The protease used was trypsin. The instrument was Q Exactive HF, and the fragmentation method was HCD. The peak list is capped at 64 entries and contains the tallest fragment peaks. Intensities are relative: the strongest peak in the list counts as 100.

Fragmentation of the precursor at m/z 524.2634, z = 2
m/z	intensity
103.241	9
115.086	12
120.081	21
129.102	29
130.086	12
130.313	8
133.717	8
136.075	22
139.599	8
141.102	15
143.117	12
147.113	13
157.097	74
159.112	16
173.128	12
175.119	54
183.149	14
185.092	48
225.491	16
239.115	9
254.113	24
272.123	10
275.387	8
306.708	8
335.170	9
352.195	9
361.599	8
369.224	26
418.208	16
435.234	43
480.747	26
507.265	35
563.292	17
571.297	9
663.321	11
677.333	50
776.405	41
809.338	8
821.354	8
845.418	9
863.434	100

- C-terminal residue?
  Arginine, i.e. R.

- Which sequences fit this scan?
  SPSVNQPYR, almost certain

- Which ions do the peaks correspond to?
  863.434 = y7, 157.097 = a2, 175.119 = y1, 677.333 = y5, 185.092 = b2, 435.234 = y3, 776.405 = y6, 480.747 = y8(2+), 254.113 = b3-H2O, 136.075 = Imm-Y, 563.292 = y4, 418.208 = y3-NH3, 272.123 = b3, 845.418 = y7-H2O